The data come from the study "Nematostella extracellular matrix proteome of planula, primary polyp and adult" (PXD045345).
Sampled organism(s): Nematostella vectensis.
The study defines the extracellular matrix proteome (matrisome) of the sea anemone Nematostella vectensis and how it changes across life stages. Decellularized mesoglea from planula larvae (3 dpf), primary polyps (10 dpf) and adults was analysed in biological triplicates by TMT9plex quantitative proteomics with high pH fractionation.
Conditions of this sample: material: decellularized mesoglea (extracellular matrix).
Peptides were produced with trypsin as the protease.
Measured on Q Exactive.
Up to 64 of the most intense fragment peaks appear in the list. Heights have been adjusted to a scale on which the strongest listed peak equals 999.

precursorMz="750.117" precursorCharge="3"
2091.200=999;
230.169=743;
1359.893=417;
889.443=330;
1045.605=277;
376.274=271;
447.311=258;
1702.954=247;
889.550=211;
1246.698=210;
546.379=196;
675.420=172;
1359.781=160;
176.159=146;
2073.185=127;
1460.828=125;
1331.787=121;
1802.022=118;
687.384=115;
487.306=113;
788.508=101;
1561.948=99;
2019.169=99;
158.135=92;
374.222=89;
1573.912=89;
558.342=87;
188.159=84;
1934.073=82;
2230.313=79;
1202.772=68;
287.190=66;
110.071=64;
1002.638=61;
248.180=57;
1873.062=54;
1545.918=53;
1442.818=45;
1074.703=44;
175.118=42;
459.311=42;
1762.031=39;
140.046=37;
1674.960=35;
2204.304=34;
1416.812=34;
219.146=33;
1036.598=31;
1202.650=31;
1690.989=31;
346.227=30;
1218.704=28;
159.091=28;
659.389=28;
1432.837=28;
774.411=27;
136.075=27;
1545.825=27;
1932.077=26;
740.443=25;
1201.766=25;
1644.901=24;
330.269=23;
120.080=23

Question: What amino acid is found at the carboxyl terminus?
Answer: K, lysine.

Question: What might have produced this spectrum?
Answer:
- (tmt)-GSLAESDK(tmt)ITLEVAK(tmt) [99%]

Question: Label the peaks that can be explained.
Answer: intact tag (230.17) | b1 (287.19) | a2 (346.23) | b2 (374.22) | y1 (376.27) | y2 (447.31) | a3 (459.31) | b3 (487.31) | y3 (546.38) | b4 (558.34) | a5 (659.39) | y4 (675.42) | b5 (687.38) | b6 (774.41) | y5 (788.51) | b7 (889.44) | y6 (889.55) | y7 (1002.64) | a8 (1218.70) | b8 (1246.70) | a9 (1331.79) | b9 (1359.78) | y8 (1359.89) | a10 (1432.84) | b10-H2O (1442.82) | b10 (1460.83) | a11 (1545.92) | y10 (1561.95) | b11 (1573.91) | a12 (1674.96) | y11 (1690.99) | b12 (1702.95) | y12 (1762.03) | b13 (1802.02) | b14 (1873.06)

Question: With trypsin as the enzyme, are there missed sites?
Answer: missed=1; after K8.

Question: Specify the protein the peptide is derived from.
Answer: H(+)-transporting two-sector ATPase (NEMVEDRAFT_v1g246966, A7SRN1), residues 497 to 511.

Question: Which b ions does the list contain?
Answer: b1, b2, b3, b4, b5, b6, b7, b8, b9, b10, b11, b12, b13 and b14.